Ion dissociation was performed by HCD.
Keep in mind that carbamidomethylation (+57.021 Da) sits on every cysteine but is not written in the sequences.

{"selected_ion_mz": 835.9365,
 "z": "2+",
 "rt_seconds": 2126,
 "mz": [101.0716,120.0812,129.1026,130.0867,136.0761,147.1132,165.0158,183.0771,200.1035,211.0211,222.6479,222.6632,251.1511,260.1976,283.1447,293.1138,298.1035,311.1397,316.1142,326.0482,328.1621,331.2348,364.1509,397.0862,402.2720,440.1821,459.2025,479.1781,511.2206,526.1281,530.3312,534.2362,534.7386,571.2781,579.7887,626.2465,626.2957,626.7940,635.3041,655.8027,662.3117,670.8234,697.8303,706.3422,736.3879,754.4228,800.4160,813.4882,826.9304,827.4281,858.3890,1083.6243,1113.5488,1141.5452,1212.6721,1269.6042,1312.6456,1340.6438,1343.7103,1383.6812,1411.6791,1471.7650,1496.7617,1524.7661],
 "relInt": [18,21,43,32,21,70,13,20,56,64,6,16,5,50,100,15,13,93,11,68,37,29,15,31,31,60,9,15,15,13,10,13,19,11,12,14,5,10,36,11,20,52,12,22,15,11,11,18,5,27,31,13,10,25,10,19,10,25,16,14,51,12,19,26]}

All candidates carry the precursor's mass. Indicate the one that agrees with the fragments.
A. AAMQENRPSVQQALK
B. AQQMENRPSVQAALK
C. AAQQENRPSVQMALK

The answer is B. Matched b and y fragment ions: 9 for A, 25 for B and 9 for C.

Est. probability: 0.99
Peak identities: [(147.1132, "y1"), (260.1976, "y2"), (331.2348, "y3"), (402.2720, "y4"), (530.3312, "y5"), (813.4882, "y8"), (1083.6243, "y10"), (1212.6721, "y11"), (1343.7103, "y12"), (1471.7650, "y13"), (736.3879, "y13++"), (800.4160, "y14++"), (200.1035, "b2"), (328.1621, "b3"), (459.2025, "b4"), (858.3890, "b7"), (1141.5452, "b10"), (571.2781, "b10++"), (1269.6042, "b11"), (635.3041, "b11++"), (1340.6438, "b12"), (670.8234, "b12++"), (1411.6791, "b13"), (706.3422, "b13++"), (1524.7661, "b14"), (129.1026, "y1-H2O"), (130.0867, "y1-NH3"), (183.0771, "b2-NH3"), (311.1397, "b3-NH3"), (626.2957, "b11-H2O++"), (626.7940, "b11-NH3++"), (662.3117, "b12-NH3++"), (697.8303, "b13-NH3++"), (1113.5488, "a10"), (1312.6456, "a12"), (1383.6812, "a13"), (1496.7617, "a14"), (826.9304, "parent-H2O++"), (827.4281, "parent-NH3++"), (101.0716, "imm Q")]